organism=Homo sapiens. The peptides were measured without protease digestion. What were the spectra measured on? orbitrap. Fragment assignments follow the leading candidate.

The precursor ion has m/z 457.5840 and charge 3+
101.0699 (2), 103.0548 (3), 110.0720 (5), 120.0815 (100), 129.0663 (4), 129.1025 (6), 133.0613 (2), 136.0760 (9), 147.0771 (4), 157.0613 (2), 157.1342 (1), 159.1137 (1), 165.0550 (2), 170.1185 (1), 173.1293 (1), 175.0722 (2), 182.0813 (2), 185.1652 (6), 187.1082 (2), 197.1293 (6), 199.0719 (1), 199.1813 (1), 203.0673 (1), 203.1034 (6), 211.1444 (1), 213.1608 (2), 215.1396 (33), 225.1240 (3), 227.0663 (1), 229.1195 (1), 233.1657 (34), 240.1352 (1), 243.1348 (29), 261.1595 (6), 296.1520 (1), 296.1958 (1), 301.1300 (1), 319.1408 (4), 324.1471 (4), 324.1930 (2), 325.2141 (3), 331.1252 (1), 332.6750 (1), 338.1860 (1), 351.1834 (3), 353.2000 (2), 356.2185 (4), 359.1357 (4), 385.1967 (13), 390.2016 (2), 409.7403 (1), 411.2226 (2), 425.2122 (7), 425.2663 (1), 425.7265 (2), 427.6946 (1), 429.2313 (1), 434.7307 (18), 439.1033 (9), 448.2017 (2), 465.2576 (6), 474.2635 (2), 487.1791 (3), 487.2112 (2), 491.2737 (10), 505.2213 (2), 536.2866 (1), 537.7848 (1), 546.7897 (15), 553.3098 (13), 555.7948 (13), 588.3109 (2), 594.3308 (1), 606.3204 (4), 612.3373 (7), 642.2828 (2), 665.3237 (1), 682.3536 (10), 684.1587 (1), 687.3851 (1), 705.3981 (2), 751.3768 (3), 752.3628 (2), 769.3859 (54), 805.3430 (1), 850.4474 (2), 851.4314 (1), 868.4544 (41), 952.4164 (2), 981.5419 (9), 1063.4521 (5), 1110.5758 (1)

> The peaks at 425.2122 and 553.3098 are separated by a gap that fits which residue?
Gap 128.0976: lysine (K), residue mass 128.0950.

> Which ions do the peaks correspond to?
182.0813 y1 +Y, 338.1860 y2 +R, 425.2122 y3 +S, 553.3098 y4 +K, 682.3536 y5 +E, 769.3859 y6 +S, 385.1967 y6++, 868.4544 y7 +V, 434.7307 y7++, 981.5419 y8 +I, 491.2737 y8++, 1110.5758 y9 +E, 555.7948 y9++, 612.3373 y10++ +L, 261.1595 b2 +FL, 390.2016 b3 +E, 536.2866 y4-NH3, 665.3237 y5-NH3, 332.6750 y5-H2O++, 751.3768 y6-H2O, 752.3628 y6-NH3, 850.4474 y7-H2O, 851.4314 y7-NH3, 425.7265 y7-H2O++, 546.7897 y9-H2O++, 465.2576 b8-NH3++, 233.1657 a2, 159.1137 internal VS-CO, 185.1652 internal IV-CO, 187.1082 internal VS, 213.1608 internal IV, 215.1396 internal LE-CO, 225.1240 internal LE-H2O, 243.1348 internal LE, 356.2185 internal LEI, 120.0815 imm. F, 136.0760 imm. Y

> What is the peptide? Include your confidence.
FLEIVSEKSRY
Match confidence: 99%